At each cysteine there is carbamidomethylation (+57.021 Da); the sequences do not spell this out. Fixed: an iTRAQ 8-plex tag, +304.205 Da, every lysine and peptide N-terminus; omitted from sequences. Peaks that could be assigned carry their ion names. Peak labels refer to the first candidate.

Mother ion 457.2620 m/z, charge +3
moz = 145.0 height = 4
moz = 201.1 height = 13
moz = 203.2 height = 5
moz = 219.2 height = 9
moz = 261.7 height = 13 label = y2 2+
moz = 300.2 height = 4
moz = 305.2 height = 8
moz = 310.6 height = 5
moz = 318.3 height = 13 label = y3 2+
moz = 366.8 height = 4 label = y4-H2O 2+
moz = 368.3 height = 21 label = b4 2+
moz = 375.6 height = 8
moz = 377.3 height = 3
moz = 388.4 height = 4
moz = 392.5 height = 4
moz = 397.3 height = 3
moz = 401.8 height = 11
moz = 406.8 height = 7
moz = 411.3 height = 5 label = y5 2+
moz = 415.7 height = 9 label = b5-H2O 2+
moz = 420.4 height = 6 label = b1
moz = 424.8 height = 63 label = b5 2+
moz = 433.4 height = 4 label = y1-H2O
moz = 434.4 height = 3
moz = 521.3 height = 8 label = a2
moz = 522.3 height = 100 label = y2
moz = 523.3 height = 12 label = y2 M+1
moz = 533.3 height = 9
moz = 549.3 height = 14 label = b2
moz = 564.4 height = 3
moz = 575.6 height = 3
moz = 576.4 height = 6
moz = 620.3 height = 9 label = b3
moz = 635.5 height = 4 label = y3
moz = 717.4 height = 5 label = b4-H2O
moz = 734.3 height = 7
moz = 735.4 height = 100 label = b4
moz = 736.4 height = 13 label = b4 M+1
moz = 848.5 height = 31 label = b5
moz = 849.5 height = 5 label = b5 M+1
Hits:
1. DEADLAK 99%
Theoretical neutral mass: 1368.7710 Da
Mass error: -5.0 ppm
Share of listed intensity explained: 78%
Bonds covered: 5 of 6
Order not shown by the fragments: A6-K7

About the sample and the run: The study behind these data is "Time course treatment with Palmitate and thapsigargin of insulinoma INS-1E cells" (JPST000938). This sample is of Rattus rattus origin. Experimental condition: material: INS-1E insulinoma cells; strain: INS-1E. The sample was digested using trypsin. Note that the data were acquired on LTQ Orbitrap Velos with CID fragmentation. The fragment scans are low resolution (about ±0.5 m/z).